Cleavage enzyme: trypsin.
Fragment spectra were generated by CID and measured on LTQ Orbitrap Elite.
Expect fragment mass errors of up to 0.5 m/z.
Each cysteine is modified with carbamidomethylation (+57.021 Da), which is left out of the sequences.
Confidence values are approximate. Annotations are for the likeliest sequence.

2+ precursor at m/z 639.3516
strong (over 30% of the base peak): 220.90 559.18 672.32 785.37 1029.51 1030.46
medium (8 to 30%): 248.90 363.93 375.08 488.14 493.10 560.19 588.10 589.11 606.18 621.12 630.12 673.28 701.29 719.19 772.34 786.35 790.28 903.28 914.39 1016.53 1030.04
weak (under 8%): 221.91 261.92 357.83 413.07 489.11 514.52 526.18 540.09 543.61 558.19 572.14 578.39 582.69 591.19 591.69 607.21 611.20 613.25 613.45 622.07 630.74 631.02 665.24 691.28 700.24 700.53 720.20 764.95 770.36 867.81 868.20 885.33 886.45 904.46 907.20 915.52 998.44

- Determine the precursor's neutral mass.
  It is 1276.689 Da, since (m/z − 1.00728) × 2 gives that value.

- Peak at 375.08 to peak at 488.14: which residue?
  The observed gap, 113.06, agrees with the residue mass of leucine or isoleucine (L/I), 113.08.

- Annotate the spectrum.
  a2 (220.90), b2 (248.90), y2 (261.92), b3 (363.93), y3 (375.08), y4 (488.14), y4+i (489.11), b4 (493.10), y5 (559.18), y5+i (560.19), b5-H2O (588.10), b5 (606.18), b5+i (607.21), parent-H2O(2+) (630.12), y6 (672.32), y6+i (673.28), b6-H2O (701.29), b6 (719.19), b6+i (720.20), b7-H2O (772.34), y7 (785.37), y7+i (786.35), b7 (790.28), b8-H2O (885.33), b8-H2O+i (886.45), b8 (903.28), b8+i (904.46), y8 (914.39), y8+i (915.52), b9-H2O (998.44), b9 (1016.53), y9 (1029.51)

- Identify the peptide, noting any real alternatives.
  #1 TFDELIALLDK (confidence 0.95)

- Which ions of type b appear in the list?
  b2, b3, b4, b5, b6, b7, b8 and b9.

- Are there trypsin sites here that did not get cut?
  No site was missed.

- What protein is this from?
  Probable sugar-binding periplasmic protein (A4U53_14055, A0A179BYJ2, Rhizobium leguminosarum), residues 165 to 175 (shared; other genes: 25).

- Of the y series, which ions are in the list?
  y2, y3, y4, y5, y6, y7, y8 and y9.